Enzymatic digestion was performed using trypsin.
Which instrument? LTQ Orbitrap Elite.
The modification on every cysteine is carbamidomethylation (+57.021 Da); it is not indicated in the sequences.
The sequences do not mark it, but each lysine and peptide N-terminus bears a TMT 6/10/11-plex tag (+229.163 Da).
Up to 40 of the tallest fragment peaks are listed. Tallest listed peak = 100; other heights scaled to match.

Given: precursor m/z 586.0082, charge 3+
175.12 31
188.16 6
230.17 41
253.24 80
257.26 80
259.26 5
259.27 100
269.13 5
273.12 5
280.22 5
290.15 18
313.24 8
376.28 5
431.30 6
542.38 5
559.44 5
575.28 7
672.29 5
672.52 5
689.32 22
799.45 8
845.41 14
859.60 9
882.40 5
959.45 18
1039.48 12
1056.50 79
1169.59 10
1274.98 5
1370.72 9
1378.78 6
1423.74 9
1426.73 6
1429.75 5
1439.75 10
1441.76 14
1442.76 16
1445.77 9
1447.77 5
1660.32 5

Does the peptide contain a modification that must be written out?
No modification to report.

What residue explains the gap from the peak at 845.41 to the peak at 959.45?
The separation is 114.04, consistent with asparagine (N) at residue mass 114.04.

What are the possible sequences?
KIPNGVNGVEDR
How sure: very strong, 99%

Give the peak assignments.
y1 175.12
y2 290.15
y5 575.28
y6 689.32
y8 845.41
y9 959.45
y10 1056.50
y11 1169.59
y2-17 273.12
y6-17 672.29
y10-17 1039.48
a1 559.44
a2 672.52
int(PNG) 269.13
tag ion 230.17

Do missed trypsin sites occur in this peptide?
After K1; 1 in total.

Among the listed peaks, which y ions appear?
y1, y2, y5, y6, y8, y9, y10 and y11.